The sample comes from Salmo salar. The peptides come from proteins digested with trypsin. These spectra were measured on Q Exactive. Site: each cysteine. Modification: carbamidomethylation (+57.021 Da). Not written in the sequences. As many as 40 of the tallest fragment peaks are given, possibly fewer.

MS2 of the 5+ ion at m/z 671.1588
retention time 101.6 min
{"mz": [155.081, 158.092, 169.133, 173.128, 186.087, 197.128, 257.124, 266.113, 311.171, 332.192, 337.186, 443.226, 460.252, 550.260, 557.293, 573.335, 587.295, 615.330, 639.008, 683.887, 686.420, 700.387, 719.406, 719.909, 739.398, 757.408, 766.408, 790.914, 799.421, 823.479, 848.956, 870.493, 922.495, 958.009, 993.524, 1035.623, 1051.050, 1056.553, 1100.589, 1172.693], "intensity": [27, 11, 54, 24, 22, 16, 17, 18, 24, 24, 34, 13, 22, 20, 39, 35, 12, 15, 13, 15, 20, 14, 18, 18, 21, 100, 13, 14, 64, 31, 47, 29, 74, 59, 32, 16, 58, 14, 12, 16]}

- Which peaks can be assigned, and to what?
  {"332.192": "y3", "460.252": "y4", "573.335": "y5", "686.420": "y6", "823.479": "y7", "1035.623": "y9", "1172.693": "y10", "683.887": "y12++", "719.406": "y13++", "799.421": "y14++", "848.956": "y15++", "922.495": "y16++", "615.330": "y16+++", "958.009": "y17++", "639.008": "y17+++", "993.524": "y18++", "700.387": "b6", "757.408": "b7", "870.493": "b8", "1056.553": "b10", "443.226": "y4-NH3", "790.914": "y14-NH3++", "739.398": "b7-H2O", "173.128": "a2", "155.081": "int GP", "158.092": "int NA-CO", "169.133": "int PV-CO", "186.087": "int NA", "197.128": "int PV", "257.124": "int NAA", "311.171": "int PVN", "719.909": "y13++ iso1"}

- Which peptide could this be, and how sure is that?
  SLKEELGIEGPVNAAFVCAGHHIVHIIQGQK (prob. 0.99)

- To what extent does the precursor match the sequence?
  Computed m/z 671.1584, giving +0.6 ppm error.

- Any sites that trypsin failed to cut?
  missed=1; after K3.

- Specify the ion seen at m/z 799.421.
  The peak at m/z 799.421 is the ion y14++, which here means the last 14 residues (CAGHHIVHIIQGQK), charge 2+.